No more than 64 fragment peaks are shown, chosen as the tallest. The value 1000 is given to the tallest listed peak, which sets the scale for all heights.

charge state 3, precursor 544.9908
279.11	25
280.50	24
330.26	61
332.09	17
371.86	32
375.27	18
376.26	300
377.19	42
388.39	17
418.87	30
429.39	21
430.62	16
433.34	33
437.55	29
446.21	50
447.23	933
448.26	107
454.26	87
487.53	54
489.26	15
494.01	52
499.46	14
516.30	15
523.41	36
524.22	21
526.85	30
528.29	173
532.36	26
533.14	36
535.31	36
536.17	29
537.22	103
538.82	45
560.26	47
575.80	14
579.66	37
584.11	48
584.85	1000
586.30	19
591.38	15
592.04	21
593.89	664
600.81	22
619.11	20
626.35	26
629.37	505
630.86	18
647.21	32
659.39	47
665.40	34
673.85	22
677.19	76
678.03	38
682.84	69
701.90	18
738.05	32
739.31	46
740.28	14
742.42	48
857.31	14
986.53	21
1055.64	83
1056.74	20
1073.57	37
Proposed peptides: {"(tmt)-TGQLLDESIAK(tmt)": "almost certain, 99%"}
Molecular formula: C66[13C]8H127N15[15N]2O23
Monoisotopic mass: 1631.9500 Da
Precursor error: +0.4 ppm
Bonds covered: 6 of 10
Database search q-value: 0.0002
Species: Paratrimastix pyriformis
Neutral mass: 1631.951 Da
Residues the ladder does not order: T1-Q3, D6-E7
Identified fragments:
m/z 376.26: y1
m/z 447.23: y2
m/z 446.21: y6(2+)
m/z 516.30: b3
m/z 742.42: b5
m/z 371.86: b5(2+)
m/z 986.53: b7
m/z 1073.57: b8
m/z 537.22: b8(2+)
m/z 593.89: b9(2+)
m/z 1055.64: b8-H2O
m/z 528.29: b8-H2O(2+)
m/z 584.85: b9-H2O(2+)
m/z 629.37: b4 or b10(2+)
m/z 377.19: y1 13C
m/z 448.26: y2 13C
m/z 1056.74: b8-H2O 13C

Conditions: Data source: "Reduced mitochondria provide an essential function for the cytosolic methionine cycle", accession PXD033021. The sample derives from Paratrimastix pyriformis. Recorded for this sample: material: cells; tmt channels: differential centrifugation subcellular fractions (LOPIT). For digestion, trypsin was used. MS2 spectra: CID, acquired on Orbitrap Fusion. Fragment m/z values are accurate only to about 0.5.